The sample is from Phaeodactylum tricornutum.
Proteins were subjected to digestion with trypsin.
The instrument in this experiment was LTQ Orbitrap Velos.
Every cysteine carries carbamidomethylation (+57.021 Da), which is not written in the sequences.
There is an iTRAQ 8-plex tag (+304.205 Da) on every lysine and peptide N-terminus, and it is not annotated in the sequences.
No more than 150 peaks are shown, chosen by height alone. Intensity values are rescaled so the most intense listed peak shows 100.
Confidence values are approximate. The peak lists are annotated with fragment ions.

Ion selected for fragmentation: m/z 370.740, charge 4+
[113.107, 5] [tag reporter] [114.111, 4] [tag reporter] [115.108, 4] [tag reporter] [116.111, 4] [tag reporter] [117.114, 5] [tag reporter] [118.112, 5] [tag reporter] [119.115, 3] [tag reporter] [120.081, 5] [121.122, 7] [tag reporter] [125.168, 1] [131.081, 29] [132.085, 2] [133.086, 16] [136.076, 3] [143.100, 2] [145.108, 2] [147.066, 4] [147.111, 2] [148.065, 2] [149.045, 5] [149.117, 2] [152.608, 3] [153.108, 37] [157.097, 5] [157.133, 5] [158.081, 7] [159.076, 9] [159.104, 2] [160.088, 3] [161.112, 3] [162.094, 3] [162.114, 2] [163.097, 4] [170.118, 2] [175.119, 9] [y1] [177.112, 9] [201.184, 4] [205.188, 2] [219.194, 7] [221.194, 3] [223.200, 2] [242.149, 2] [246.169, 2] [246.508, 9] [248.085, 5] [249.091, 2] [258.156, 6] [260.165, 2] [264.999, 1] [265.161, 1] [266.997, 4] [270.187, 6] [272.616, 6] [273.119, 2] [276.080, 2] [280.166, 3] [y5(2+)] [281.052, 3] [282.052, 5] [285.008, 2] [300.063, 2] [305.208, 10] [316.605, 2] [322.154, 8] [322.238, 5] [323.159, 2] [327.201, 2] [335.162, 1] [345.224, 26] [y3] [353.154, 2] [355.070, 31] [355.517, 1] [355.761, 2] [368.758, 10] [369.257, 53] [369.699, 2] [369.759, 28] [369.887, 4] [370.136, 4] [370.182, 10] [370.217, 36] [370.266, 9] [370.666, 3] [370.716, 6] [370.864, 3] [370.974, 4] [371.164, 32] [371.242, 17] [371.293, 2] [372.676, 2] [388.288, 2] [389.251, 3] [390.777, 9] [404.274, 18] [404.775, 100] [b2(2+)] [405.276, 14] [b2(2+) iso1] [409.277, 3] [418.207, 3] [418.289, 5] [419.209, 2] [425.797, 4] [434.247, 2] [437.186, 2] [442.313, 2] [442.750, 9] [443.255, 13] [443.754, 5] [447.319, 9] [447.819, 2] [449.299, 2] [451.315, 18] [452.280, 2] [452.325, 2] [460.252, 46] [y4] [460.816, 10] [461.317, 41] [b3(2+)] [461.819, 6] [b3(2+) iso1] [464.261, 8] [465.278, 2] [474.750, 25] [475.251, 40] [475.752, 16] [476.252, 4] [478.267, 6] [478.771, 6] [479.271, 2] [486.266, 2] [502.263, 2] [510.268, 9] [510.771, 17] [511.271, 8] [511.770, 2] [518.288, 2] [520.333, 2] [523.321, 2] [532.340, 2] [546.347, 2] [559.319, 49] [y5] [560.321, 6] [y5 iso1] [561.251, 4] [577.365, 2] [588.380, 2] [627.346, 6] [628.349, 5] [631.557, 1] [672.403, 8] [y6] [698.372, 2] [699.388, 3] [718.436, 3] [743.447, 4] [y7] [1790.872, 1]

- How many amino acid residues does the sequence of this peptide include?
  Number of residues: 8.

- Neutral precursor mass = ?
  Mass (neutral) 1478.931 Da, computed as (m/z − 1.00728) × 4.

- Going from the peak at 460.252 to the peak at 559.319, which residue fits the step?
  The spacing of 99.067 matches valine (V), whose residue mass is 99.068.

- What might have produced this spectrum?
  1. KAIVDGLR [high]

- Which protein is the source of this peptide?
  Uncharacterized protein (PTTT1_LOCUS53804, A0A8J9U042), residues 53 to 60.

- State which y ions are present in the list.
  y1, y3, y4, y5, y6 and y7.